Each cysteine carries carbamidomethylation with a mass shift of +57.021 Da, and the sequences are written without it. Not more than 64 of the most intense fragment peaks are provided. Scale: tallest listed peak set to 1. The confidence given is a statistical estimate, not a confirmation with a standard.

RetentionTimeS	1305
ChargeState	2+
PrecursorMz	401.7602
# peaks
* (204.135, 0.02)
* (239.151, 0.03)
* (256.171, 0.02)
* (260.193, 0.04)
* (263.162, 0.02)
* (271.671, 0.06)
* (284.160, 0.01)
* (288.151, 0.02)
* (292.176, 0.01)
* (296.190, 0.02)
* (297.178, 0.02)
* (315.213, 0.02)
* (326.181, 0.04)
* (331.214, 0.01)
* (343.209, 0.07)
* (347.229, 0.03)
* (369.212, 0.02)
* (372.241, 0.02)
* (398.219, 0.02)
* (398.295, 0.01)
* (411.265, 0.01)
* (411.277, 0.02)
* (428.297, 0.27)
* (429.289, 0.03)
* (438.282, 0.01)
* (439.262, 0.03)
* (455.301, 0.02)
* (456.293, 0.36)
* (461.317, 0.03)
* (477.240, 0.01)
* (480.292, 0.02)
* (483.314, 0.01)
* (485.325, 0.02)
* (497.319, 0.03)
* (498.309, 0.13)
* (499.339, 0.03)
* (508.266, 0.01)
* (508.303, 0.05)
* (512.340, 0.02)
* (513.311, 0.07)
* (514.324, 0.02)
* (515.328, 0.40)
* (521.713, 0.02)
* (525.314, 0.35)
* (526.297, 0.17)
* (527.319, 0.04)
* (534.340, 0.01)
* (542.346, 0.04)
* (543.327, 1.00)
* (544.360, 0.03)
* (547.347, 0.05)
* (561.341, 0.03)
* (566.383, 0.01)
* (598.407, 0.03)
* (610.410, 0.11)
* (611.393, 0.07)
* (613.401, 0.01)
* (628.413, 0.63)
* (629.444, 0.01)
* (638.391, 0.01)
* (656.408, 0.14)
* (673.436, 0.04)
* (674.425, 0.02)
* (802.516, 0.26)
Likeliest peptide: RVSLSIK, high
PTMs: none
Formula: C35H67N11O10
Calculated monoisotopic mass: 801.5072 Da
Error: -1.7 ppm
Cleavages seen: 5 of 6
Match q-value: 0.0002
Taxon: Caulobacter vibrioides
Neutral mass: 801.506 Da
Identified fragments:
260.193,y2
347.229,y3
547.347,y5
343.209,b3
456.293,b4
543.327,b5
656.408,b6
239.151,b2-NH3
326.181,b3-NH3
438.282,b4-H2O
439.262,b4-NH3
525.314,b5-H2O
526.297,b5-NH3
263.162,b5-H2O^2
315.213,a3
428.297,a4
515.328,a5
628.413,a6
802.516,precursor

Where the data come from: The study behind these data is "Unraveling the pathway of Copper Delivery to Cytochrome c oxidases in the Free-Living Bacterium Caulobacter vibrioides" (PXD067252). The sample originates from Caulobacter vibrioides NA1000. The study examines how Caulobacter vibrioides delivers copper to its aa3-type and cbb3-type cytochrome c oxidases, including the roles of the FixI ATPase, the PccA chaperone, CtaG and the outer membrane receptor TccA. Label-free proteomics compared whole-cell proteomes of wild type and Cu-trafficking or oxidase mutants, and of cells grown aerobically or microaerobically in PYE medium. Recorded for this sample: strain: NA1000; material: whole cells. The peptides come from proteins digested with trypsin. For these measurements the instrument was timsTOF Pro.